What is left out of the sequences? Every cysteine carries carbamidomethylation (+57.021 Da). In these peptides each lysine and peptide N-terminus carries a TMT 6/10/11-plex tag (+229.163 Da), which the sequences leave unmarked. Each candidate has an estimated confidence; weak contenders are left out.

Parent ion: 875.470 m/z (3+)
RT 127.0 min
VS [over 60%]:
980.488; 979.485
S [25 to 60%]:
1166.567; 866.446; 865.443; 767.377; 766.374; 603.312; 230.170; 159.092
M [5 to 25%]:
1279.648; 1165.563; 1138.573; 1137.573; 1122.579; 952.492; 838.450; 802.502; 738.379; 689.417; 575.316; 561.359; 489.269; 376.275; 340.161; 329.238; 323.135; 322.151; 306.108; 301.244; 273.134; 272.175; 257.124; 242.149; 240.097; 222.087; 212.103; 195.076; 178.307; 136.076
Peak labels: y(1) +K = 376.28, y(6) 2+ = 489.27, b(3) +ALF = 561.36, b(4) +Q = 689.42, b(5) +I = 802.50, imm(W) = 159.09, cleaved tag = 230.17
Potential peptides:
#1 ALFQIPQTWFDAELACQK (about even)

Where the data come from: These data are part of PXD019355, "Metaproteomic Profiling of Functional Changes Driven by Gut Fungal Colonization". The origin of the sample is Mus musculus. Sample details: material: jejunal tissue. Digest: trypsin. The fragmentation method was HCD, and the measurements were made on Orbitrap Fusion Lumos.